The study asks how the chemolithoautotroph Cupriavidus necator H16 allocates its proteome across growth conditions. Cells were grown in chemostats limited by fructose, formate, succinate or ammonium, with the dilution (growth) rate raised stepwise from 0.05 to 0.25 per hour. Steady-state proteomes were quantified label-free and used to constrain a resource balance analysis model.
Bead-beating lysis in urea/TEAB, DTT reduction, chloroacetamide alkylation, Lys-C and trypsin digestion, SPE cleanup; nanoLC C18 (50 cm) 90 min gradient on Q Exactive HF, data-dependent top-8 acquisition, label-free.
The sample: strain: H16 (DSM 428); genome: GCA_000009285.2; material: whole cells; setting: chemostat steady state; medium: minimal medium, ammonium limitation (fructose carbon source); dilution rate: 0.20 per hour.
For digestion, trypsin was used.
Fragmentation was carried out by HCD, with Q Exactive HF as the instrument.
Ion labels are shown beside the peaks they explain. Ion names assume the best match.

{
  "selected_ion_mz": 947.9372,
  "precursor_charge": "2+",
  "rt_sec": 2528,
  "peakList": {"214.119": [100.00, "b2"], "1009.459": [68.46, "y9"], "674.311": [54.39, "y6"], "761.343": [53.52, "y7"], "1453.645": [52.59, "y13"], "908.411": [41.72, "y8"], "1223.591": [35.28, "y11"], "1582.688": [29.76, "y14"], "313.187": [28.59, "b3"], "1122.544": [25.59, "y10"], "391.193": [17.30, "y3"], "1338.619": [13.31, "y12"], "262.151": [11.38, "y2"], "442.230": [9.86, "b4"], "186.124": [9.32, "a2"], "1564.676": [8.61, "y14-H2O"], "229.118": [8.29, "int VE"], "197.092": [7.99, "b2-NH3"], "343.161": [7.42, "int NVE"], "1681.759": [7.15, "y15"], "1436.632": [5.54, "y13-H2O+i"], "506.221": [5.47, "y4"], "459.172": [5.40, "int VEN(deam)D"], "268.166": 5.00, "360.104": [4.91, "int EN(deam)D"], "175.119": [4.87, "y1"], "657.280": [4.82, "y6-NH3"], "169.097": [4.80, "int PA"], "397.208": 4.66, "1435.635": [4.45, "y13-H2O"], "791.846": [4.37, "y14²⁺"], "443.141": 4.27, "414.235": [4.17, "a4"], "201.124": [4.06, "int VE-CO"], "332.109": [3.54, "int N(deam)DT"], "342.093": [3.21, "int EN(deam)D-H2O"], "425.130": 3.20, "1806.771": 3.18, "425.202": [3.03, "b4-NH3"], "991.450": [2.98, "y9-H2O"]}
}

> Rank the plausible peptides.
VNVEN(deam)DTLTFSPADESR
Confidence: 99%

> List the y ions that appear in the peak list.
y1, y2, y3, y4, y6, y7, y8, y9, y10, y11, y12, y13, y14 and y15.

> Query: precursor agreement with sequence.
Compared with the calculated m/z (947.9369), the error amounts to +0.3 ppm.

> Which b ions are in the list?
b2, b3 and b4.